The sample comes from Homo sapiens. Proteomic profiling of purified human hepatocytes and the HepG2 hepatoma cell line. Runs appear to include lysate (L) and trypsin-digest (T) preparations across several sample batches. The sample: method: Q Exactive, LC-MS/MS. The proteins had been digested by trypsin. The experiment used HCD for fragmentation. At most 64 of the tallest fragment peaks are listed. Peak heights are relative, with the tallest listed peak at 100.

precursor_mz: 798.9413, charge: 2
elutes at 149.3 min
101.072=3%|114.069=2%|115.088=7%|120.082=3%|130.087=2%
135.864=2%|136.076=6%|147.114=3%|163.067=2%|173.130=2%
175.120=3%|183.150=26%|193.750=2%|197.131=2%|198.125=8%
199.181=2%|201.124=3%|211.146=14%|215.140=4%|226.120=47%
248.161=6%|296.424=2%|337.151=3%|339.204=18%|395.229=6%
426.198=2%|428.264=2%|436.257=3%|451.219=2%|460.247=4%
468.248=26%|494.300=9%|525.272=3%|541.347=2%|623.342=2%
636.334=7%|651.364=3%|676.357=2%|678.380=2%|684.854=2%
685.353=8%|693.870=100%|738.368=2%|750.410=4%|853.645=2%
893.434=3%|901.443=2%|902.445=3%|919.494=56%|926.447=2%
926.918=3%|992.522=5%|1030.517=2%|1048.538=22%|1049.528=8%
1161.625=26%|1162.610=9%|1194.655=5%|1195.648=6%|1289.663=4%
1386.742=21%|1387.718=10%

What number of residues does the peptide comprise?
It contains 14 residues.

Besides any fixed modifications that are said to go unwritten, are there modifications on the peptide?
No.

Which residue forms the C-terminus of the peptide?
Lysine (K)

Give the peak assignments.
{"immonium Q": 101.072, "immonium F": 120.082, "y1-NH3": 130.087, "y1": 147.114, "a2": 183.150, "internal PQ-CO": 198.125, "b2": 211.146, "internal PQ": 226.120, "y2": 248.161, "internal LPQ": 339.204, "y3": 395.229, "internal EPQA": 426.198, "b4": 436.257, "y8²⁺": 460.247, "internal PQLE": 468.248, "y4": 494.300, "internal PQAEV": 525.272, "y5": 623.342, "y11-H2O²⁺": 636.334, "b6": 678.380, "y12-H2O²⁺": 684.854, "y12-NH3²⁺": 685.353, "y12²⁺": 693.870, "y13²⁺": 750.410, "y8": 919.494, "y9-H2O": 1030.517, "y9": 1048.538, "y10": 1161.625, "y11": 1289.663, "y12": 1386.742}

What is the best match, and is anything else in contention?
PLPQLEPQAEVFTK
Probability correct: 0.99